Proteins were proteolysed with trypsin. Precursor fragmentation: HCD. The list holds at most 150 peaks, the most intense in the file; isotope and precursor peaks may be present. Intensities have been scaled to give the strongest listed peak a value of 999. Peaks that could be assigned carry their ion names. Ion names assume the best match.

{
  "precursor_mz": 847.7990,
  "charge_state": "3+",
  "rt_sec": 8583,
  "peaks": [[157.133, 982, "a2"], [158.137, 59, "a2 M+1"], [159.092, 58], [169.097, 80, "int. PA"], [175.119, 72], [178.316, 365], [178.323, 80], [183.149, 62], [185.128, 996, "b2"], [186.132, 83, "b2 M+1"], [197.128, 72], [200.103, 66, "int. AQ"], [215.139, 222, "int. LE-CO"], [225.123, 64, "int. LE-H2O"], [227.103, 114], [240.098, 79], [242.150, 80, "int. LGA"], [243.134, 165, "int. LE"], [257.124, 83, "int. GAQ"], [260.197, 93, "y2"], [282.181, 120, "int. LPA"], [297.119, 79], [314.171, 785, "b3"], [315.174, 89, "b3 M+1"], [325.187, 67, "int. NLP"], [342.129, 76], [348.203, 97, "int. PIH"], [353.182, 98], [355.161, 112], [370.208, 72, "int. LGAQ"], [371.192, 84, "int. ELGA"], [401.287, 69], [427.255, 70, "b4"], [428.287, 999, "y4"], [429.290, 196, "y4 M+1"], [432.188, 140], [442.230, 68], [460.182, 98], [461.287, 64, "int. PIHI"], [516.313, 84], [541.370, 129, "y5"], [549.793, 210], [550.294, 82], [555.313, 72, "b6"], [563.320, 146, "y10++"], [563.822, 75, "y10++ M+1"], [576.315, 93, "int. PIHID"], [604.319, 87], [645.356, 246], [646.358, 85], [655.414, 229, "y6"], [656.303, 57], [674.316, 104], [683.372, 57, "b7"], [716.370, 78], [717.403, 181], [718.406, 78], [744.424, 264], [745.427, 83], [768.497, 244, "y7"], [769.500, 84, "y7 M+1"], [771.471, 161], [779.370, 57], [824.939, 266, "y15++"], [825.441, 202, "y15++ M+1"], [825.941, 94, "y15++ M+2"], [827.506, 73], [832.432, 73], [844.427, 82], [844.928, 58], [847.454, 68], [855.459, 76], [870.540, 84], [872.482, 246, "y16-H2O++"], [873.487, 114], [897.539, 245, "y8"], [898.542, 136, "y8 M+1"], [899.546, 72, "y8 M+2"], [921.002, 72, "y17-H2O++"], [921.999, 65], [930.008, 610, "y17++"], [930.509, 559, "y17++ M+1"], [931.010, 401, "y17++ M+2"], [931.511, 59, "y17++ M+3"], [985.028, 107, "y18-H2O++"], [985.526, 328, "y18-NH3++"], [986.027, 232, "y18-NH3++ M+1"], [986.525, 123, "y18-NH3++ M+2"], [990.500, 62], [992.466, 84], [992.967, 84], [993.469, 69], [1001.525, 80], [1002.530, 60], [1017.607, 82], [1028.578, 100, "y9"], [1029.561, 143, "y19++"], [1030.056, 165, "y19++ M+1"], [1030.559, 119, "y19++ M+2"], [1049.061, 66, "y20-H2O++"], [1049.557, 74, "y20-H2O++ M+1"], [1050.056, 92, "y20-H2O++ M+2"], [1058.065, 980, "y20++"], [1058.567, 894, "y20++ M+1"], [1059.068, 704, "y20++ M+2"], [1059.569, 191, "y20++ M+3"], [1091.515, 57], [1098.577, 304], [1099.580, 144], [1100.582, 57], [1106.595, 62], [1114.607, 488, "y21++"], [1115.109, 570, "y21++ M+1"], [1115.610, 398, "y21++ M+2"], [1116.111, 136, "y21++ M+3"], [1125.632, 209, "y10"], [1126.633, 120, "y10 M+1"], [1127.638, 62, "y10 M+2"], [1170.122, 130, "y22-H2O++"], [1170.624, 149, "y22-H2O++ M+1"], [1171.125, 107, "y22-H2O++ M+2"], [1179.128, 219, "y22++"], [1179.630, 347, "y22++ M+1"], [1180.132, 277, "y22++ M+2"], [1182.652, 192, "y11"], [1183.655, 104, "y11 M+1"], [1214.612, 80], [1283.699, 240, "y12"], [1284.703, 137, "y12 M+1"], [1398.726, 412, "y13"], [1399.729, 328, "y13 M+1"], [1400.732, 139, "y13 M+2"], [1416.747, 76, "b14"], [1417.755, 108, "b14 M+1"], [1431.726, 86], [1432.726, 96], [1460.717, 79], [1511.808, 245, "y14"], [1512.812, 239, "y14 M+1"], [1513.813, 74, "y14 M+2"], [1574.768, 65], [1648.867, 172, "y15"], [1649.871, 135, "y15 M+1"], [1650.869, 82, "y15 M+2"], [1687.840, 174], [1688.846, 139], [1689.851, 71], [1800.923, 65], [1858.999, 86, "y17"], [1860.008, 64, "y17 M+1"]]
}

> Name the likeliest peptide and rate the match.
1. ALELGAQPIHIDTGPMELNLPAIK - very strong, 99%

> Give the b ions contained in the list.
b2, b3, b4, b6, b7 and b14.